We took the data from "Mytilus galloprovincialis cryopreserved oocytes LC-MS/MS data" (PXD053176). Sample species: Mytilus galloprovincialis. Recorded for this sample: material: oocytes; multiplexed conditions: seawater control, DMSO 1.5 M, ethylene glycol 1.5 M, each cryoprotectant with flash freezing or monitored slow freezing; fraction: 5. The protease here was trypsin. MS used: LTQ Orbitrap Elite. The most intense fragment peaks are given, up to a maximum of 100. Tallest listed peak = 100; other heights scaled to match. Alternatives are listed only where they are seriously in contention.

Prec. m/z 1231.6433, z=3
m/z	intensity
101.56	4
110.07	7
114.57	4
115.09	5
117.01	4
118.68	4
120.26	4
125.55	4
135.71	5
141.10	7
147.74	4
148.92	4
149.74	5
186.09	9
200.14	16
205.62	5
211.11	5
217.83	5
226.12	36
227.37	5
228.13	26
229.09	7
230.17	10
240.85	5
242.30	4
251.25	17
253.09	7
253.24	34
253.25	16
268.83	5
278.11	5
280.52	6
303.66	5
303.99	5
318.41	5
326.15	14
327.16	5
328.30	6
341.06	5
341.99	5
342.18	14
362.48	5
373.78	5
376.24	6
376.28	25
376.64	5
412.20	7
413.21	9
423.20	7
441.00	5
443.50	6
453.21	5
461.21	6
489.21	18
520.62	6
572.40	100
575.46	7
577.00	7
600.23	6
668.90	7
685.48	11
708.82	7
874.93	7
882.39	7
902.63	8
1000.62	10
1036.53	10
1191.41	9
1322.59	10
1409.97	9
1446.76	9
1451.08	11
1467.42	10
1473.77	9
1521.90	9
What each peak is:
mz,ion
376.28,y1
572.40,y3
685.48,y4
1000.62,y7
228.13,b2
342.18,b3
413.21,b4
211.11,b2-NH3
200.14,a2
326.15,int PNN
412.20,int PQW
453.21,int THDV
489.21,int PNNY
110.07,imm. H
230.17,tag ion
Candidate: NLNAPQWSGTNTPNNYVVEILETHDVTIPVK(+229.16)
P(correct): 0.60
Observed mass: 3691.908 Da